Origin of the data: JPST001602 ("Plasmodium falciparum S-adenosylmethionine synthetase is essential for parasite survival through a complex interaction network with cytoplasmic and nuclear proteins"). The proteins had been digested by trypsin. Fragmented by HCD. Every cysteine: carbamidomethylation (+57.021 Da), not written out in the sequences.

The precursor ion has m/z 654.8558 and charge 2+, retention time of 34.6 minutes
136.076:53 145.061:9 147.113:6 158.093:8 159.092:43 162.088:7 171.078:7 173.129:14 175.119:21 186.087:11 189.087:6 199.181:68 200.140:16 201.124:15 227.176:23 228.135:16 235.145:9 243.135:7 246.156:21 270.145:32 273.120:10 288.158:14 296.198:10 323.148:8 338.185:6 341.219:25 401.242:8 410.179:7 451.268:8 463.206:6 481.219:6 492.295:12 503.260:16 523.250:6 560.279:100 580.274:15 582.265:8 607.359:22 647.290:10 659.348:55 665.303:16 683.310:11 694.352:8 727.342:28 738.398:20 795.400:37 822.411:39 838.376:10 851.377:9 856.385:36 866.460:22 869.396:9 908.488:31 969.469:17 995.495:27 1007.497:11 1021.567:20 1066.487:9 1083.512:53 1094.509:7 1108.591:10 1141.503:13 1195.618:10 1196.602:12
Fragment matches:
136.076	Y immonium
158.093	y1-NH3+
173.129	a2+
175.119	y1+
201.124	b2+
296.198	b3-H2O+
338.185	y2+
451.268	y3+
607.359	y5+
738.398	y6+
866.460	y7+
995.495	y8+
1108.591	y9+
1195.618	y10+
Call: LSLEQMGVLYR
Match confidence: 99%
Lower-ranked matches: none
PTMs: none | Molecular formula: C58H97N15O17S | Matched intensity: 20% | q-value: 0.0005
Another precursor seems to contribute: NAHSATTWSGQYVGGAEAR (3+, m/z 654.98): b2+ 186.087, y2+ 246.156, b3+ 323.148, b4+ 410.179, b5+ 481.219, y5+ 503.260, y6+ 560.279, b6+ 582.265, y7+ 659.348, b7+ 683.310, y8+ 822.411, b8+ 869.396, y10+ 1007.497, b11+ 1141.503